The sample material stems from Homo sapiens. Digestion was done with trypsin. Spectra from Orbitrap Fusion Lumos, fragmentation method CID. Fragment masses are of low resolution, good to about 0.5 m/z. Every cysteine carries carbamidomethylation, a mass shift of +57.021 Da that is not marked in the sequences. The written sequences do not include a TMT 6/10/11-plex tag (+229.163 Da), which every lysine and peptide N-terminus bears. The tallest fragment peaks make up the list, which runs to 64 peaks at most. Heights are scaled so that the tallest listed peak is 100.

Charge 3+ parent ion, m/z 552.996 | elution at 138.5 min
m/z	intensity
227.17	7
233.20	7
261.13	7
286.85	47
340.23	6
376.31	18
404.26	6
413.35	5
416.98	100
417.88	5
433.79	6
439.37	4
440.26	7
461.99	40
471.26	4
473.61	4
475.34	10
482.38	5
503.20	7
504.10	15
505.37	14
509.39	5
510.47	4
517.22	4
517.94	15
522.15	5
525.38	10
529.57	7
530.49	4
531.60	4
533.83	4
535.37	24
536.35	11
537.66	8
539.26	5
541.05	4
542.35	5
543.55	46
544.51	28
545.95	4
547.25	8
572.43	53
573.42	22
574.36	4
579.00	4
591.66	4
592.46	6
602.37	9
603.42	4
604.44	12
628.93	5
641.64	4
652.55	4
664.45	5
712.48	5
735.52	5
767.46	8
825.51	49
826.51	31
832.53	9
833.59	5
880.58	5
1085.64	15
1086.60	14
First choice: FSFTLPYPVK - 0.99
Modified residues: only the fixed ones | Cleavages seen: 6 of 9 | Organism: Homo sapiens | Precursor neutral mass: 1655.966 Da
Fragment matches:
  376.31 y1
  475.34 y2
  572.43 y3
  286.85 y3++
  735.52 y4
  832.53 y5
  416.98 y5++
  712.48 b4
  825.51 b5
  413.35 b5++
  461.99 b6++
  1085.64 b7
  543.55 b7++
  547.25 precursor-H2O+++
  573.42 y3 iso1
  826.51 b5 iso1
  833.59 y5 iso1